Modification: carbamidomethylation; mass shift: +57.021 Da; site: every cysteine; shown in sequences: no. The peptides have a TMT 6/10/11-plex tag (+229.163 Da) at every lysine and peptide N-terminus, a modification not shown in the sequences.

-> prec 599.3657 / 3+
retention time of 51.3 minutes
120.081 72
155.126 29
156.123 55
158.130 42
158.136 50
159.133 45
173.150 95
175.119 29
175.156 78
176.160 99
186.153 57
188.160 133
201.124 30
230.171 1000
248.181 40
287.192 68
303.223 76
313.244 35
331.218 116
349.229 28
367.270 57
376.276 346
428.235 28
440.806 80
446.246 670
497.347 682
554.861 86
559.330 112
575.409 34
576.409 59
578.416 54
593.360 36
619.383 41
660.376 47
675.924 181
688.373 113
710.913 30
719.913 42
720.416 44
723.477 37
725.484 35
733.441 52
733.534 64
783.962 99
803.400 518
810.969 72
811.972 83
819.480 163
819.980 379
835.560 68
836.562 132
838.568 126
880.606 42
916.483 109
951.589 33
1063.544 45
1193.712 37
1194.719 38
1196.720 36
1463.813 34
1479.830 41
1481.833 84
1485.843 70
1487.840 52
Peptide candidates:
* TDIEDLFKK - confident
Elemental formula: C74[13C]12H141N14[15N]3O23; Calculated monoisotopic mass: 1795.0700 Da; Error: +2.9 ppm; Matched intensity: 62%; Cleavages seen: 8 of 8; Source protein: 1-phosphatidylinositol 4,5-bisphosphate phosphodiesterase (Plcb4, Q91UZ1); Location: 220-228; Order not fixed by the main ion series: none
Annotation: [(230.17, "intact tag"), (497.35, "y(4)^2+"), (446.25, "b(2)"), (803.40, "b(5)"), (376.28, "y(1)"), (675.92, "y(7)^2+"), (331.22, "b(1)"), (688.37, "b(4)"), (559.33, "b(3)"), (916.48, "b(6)"), (554.86, "y(5)^2+"), (440.81, "y(3)^2+"), (303.22, "a(1)"), (120.08, "immonium F"), (733.53, "y(2)"), (367.27, "y(2)^2+"), (733.44, "y(8)^2+"), (660.38, "a(4)"), (1063.54, "b(7)"), (880.61, "y(3)"), (619.38, "y(6)^2+"), (593.36, "precursor-H2O^3+"), (710.91, "b(8)^2+"), (428.24, "b(2)-H2O")]

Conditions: Biological source: Mus musculus. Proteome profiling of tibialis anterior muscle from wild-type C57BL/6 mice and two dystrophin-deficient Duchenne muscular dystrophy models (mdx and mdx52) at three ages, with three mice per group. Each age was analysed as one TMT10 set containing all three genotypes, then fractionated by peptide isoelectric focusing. Conditions of this sample: strain: C57BL/6 background; material: tibialis anterior muscle; health: mixed: healthy and Duchenne muscular dystrophy models; time: 16 weeks of age; multiplexed genotypes: wild type, mdx, mdx52 (3 mice each); fraction: IEF fraction 57. Proteins were digested with trypsin. Mass spectrometer Q Exactive, fragmentation HCD.